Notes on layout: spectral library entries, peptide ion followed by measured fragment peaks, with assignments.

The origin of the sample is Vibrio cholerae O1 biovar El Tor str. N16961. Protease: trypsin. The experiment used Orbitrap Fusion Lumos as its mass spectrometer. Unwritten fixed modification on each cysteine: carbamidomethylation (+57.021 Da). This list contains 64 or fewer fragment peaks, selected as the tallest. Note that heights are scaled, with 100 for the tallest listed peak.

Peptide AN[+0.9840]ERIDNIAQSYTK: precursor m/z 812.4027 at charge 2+
101.071 : 6% "imm(Q)"
129.103 : 25% "y1-H2O"
130.087 : 14% "y1-NH3"
136.076 : 32% "imm(Y)"
147.113 : 28% "y1"
198.088 : 5%
200.103 : 7% "int(AQ)"
223.109 : 6% "int(SY-CO)"
230.150 : 13% "y2-H2O"
248.161 : 53% "y2"
251.102 : 5% "int(SY)"
265.118 : 5% "int(YT)"
269.125 : 7%
352.151 : 5% "int(SYT)"
407.689 : 5% "b7++"
411.225 : 21% "y3"
450.234 : 14%
464.231 : 9% "b8++"
472.216 : 6% "b4"
498.257 : 31% "y4"
499.750 : 5% "b9++"
514.263 : 13% "int(N[+0.9840]ERI)"
563.777 : 6% "b10++"
598.289 : 7% "b11-H2O++"
607.295 : 6% "b11++"
609.291 : 7% "y5-NH3"
626.315 : 10% "y5"
628.305 : 4%
654.849 : 7% "y11++"
697.352 : 16% "y6"
700.326 : 22% "b6"
710.367 : 13% "y12-H2O++"
719.371 : 100% "y12++"
741.391 : 8%
776.886 : 7% "y13++"
794.434 : 6%
803.403 : 17% "parent-H2O++"
803.897 : 21% "parent-NH3++"
814.369 : 27% "b7"
899.461 : 14% "a8"
924.480 : 11% "y8"
927.455 : 32% "b8"
940.486 : 11%
970.499 : 8% "a9"
998.491 : 45% "b9"
1009.509 : 5%
1015.551 : 5%
1027.518 : 9%
1039.505 : 6% "y9"
1098.553 : 10% "a10"
1114.672 : 4%
1126.551 : 32% "b10"
1152.585 : 5% "y10"
1162.594 : 8%
1163.579 : 4%
1185.587 : 8% "a11"
1190.585 : 7%
1195.574 : 17% "b11-H2O"
1213.575 : 23% "b11"
1291.637 : 5%
1348.652 : 17% "a12"
1376.650 : 18% "b12"
1449.690 : 6% "a13"
1477.696 : 7% "b13"
Estimated confidence: secure